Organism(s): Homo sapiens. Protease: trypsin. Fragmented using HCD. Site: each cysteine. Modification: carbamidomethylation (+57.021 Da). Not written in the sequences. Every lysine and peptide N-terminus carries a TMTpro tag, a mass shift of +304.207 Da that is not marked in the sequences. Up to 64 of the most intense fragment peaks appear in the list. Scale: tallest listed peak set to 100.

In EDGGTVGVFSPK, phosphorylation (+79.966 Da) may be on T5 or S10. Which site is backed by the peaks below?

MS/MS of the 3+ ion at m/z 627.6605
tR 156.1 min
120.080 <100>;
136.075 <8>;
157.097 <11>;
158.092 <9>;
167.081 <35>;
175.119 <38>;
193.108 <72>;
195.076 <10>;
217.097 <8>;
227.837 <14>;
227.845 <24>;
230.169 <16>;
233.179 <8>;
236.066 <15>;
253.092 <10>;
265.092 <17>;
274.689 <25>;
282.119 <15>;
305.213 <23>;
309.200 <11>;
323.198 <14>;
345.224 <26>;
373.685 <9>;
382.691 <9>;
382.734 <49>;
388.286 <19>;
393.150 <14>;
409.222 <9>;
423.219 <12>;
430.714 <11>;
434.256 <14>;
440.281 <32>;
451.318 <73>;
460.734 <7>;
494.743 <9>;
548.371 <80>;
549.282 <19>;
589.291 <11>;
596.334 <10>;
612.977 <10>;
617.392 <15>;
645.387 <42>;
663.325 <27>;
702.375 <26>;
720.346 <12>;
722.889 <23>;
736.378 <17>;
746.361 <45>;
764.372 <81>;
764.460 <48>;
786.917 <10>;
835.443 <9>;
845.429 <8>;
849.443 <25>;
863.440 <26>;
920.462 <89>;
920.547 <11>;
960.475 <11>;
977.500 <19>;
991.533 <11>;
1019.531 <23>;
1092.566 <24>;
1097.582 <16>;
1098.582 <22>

Judged by b5 at 764.372, b6 at 863.440 and b7 at 920.462, the fit is to S10 and not to T5. The modification is located at S10, i.e. EDGGTVGVFS(+79.97)PK.

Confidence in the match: almost certain
Peak identities:
- 120.080: imm(F)
- 157.097: int VG
- 274.689: y2^2
- 305.213: intact tag
- 309.200: y3-H3PO4^2
- 382.734: y4-H3PO4^2
- 434.256: b1
- 451.318: y1
- 548.371: y2
- 549.282: b2
- 617.392: y3-H3PO4
- 663.325: b4
- 736.378: a5
- 746.361: b5-H2O
- 764.372: b5
- 764.460: y4-H3PO4
- 835.443: a6
- 845.429: b6-H2O
- 863.440: b6
- 920.462: b7
- 920.547: y6-H3PO4
- 991.533: a8
- 1019.531: b8